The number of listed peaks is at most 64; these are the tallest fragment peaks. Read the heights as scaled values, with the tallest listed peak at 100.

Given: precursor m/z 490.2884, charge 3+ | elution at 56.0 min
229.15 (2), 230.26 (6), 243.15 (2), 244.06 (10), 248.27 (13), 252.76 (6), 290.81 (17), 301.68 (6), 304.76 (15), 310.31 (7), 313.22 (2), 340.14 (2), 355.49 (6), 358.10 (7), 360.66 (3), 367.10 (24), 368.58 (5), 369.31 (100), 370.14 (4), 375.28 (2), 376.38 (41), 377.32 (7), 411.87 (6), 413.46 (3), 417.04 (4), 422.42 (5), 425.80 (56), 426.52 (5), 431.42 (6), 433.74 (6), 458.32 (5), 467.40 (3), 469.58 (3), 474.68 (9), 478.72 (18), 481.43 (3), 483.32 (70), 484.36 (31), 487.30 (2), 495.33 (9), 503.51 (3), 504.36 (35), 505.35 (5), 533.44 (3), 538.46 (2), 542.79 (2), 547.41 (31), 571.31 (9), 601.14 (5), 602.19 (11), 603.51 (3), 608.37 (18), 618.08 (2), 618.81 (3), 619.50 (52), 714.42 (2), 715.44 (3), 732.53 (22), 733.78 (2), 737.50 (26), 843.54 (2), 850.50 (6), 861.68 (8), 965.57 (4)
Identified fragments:
- 376.38: y1
- 504.36: y2
- 252.76: y2^2
- 619.50: y3
- 310.31: y3^2
- 732.53: y4
- 367.10: y4^2
- 861.68: y5
- 431.42: y5^2
- 495.33: b2
- 248.27: b2^2
- 608.37: b3
- 304.76: b3^2
- 737.50: b4
- 369.31: b4^2
- 850.50: b5
- 425.80: b5^2
- 965.57: b6
- 483.32: b6^2
- 547.41: b7^2
- 843.54: y5-H2O
- 467.40: a2
- 474.68: b6-H2O^2 or b6-NH3^2
- 377.32: y1 M+1
- 505.35: y2 M+1
What it could be:
1) [TMT6plex]-HQIELDQK[TMT6plex], 0.99
Modifications: a TMT 6/10/11-plex tag on the N-terminus and a TMT 6/10/11-plex tag on K8
Monoisotopic mass: 1467.8451 Da
Error: -1.2 ppm
Cleavages seen: 6 of 7
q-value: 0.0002
From protein: Uncharacterized protein (PAPYR_8745, A0ABQ8UCP0)
Location: 130-137
Species: Paratrimastix pyriformis
Measured neutral mass: 1467.843 Da
Stretches of unproven order: H1-Q2

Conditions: Sample from Paratrimastix pyriformis. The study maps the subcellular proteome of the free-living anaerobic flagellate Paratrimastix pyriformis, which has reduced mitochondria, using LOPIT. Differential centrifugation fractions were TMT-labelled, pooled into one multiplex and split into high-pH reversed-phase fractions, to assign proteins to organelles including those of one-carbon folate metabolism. Protease used: trypsin. Acquisition: CID on Orbitrap Fusion. MS2 resolution: low (0.5 m/z tolerance).